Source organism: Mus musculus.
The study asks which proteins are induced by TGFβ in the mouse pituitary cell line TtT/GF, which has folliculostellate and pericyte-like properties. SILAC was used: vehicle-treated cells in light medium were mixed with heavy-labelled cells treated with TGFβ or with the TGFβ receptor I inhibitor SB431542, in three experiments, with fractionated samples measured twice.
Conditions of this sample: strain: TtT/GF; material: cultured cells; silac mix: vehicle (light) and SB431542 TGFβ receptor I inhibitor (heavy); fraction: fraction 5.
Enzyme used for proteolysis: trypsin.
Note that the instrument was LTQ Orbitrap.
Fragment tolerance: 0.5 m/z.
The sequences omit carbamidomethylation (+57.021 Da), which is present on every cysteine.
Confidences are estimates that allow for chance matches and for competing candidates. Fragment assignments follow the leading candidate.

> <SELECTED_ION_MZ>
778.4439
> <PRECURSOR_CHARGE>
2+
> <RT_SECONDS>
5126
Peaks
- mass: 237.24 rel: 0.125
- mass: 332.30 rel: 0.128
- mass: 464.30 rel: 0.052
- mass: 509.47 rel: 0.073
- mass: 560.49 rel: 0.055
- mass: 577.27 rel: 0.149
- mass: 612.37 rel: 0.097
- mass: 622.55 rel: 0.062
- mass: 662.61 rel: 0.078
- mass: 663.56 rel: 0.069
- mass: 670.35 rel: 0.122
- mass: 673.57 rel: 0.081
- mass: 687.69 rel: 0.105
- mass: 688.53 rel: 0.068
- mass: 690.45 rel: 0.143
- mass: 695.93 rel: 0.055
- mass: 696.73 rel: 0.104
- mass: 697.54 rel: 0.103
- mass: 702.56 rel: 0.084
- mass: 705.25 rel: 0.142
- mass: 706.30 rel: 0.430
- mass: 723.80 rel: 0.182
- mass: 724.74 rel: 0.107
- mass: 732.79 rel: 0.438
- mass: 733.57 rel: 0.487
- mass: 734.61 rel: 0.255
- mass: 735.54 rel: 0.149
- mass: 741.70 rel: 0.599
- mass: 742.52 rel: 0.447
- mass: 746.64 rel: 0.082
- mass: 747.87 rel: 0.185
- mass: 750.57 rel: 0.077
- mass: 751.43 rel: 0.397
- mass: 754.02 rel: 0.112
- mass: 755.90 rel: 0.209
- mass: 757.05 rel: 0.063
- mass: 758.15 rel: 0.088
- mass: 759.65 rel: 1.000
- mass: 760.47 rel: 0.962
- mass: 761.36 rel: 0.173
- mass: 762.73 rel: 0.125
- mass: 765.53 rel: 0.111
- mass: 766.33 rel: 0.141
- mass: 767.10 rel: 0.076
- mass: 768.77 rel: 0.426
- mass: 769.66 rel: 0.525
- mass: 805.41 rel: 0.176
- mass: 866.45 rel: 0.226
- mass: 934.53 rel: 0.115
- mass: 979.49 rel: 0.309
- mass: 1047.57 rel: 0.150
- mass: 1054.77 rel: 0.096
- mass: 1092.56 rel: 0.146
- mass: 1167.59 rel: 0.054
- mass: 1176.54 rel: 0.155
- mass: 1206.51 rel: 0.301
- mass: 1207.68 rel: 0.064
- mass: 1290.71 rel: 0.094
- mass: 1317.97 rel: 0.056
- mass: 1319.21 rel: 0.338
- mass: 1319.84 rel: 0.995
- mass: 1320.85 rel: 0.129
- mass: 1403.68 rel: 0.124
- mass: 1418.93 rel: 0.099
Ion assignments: 751.43 y6; 866.45 y7 +D; 979.49 y8 +L; 1092.56 y9 +L; 1206.51 y10 +N; 1319.84 y11 +L; 464.30 b4; 577.27 b5 +L; 690.45 b6 +L; 805.41 b7 +D; 934.53 b8 +E; 1047.57 b9 +I; 1176.54 b10 +E; 1290.71 b11 +N; 1403.68 b12 +I; 702.56 b12²⁺; 332.30 b3-H2O; 769.66 precursor-H2O²⁺; 1207.68 y10+i; 1320.85 y11+i
Putative peptide: HVLNLLDEIENIK[+6.0201]
Reliability: very strong, 99%
Formula: C63[13C]6H116N18O22; Precursor mass error: +1.3 ppm; Bond coverage: 11 of 12; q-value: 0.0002; Protein match: Exocyst complex component 4 (Exoc4, O35382); Residues: 123-135; Precursor neutral mass: 1554.873 Da; Residues whose order the peaks leave open: H1-V2